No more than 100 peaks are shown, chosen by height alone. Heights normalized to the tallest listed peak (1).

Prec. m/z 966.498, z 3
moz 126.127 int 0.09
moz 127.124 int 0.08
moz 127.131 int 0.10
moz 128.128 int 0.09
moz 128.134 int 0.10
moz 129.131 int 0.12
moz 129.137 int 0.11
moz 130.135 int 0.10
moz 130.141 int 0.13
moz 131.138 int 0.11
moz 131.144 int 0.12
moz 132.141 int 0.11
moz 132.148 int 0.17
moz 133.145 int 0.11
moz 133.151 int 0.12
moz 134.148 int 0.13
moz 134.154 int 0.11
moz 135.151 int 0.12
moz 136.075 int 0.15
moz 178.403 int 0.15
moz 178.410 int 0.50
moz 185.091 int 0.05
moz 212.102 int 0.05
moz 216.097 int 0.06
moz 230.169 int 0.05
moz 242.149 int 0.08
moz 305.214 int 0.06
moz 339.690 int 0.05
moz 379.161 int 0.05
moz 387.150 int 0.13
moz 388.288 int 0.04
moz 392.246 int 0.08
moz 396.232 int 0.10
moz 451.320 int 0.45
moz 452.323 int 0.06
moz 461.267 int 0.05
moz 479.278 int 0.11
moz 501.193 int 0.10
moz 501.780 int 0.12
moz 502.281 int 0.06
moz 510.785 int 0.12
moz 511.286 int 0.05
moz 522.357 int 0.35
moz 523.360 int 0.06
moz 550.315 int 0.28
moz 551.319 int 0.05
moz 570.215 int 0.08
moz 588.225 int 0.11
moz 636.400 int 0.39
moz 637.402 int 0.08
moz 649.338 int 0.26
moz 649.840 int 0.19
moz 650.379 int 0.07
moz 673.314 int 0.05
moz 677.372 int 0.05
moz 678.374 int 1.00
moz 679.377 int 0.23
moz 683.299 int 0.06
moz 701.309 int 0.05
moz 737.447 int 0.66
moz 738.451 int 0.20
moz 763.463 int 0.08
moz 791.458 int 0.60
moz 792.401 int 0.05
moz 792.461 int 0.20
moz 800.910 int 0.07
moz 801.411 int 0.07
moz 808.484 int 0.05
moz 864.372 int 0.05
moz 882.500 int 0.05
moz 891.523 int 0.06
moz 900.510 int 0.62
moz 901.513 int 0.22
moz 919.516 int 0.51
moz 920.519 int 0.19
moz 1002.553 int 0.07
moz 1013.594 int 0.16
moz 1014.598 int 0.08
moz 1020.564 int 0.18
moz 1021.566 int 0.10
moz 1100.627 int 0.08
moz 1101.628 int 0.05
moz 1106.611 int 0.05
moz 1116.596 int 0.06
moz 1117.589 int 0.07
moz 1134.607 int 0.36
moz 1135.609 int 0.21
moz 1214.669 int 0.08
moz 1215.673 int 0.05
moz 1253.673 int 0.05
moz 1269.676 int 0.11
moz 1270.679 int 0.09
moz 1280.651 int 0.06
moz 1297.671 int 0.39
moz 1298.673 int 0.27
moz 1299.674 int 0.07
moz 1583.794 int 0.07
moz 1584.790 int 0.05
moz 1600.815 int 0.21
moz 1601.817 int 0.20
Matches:
* (tmtpro)-SSAQLQTNYPSSDNSLYTNAK(tmtpro): 0.99
Mods: a TMTpro tag on the N-terminus and a TMTpro tag on K21
Chemical formula: C112[13C]14H199N29[15N]4O44
Theoretical neutral mass: 2896.4700 Da
Explained intensity: 85%
Bonds covered: 17 of 20
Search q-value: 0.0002
Neutral mass: 2896.472 Da
Residues the ladder does not order: P10-D13
Fragment annotation:
- reporter, 126.13
- reporter, 127.12
- reporter, 127.13
- reporter, 128.13
- reporter, 128.13
- reporter, 129.13
- reporter, 129.14
- reporter, 130.14
- reporter, 130.14
- reporter, 131.14
- reporter, 131.14
- reporter, 132.14
- reporter, 132.15
- reporter, 133.15
- reporter, 133.15
- reporter, 134.15
- reporter, 134.15
- reporter, 135.15
- Imm-Y, 136.08
- internal PS, 185.09
- internal TN, 216.10
- internal QL, 242.15
- intact tag, 305.21
- internal TNY, 379.16
- internal PSSD, 387.15
- b1, 392.25
- y1, 451.32
- y1 13C, 452.32
- b2-H2O, 461.27
- b2, 479.28
- internal PSSDN, 501.19
- y2, 522.36
- y2 13C, 523.36
- b3, 550.32
- b3 13C, 551.32
- internal PSSDNS, 588.23
- y3, 636.40
- y3 13C, 637.40
- a4, 650.38
- b4, 678.37
- b4 13C, 679.38
- y4, 737.45
- y4 13C, 738.45
- a5, 763.46
- b5, 791.46
- y12-NH3²⁺, 792.40
- b5 13C, 792.46
- y12²⁺, 800.91
- y12²⁺ 13C, 801.41
- y5-H2O, 882.50
- a6, 891.52
- y5, 900.51
- y5 13C, 901.51
- b6, 919.52
- b6 13C, 920.52
- b7-H2O, 1002.55
- y6, 1013.59
- y6 13C, 1014.60
- b7, 1020.56
- b7 13C, 1021.57
- y7, 1100.63
- y7 13C, 1101.63
- a8, 1106.61
- b8-H2O, 1116.60
- b8-NH3, 1117.59
- b8, 1134.61
- b8 13C, 1135.61
- y8, 1214.67
- y8 13C, 1215.67
- a9, 1269.68
- a9 13C, 1270.68
- b9-NH3, 1280.65
- b9, 1297.67
- b9 13C, 1298.67
- b9 13C2, 1299.67
- y12-NH3, 1583.79
- y12-NH3 13C, 1584.79
- y12, 1600.82
- y12 13C, 1601.82

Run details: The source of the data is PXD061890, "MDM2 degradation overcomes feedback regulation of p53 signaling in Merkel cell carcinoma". This sample is of Homo sapiens origin. enzyme=trypsin. How were the spectra acquired? On Orbitrap Fusion Lumos, using HCD.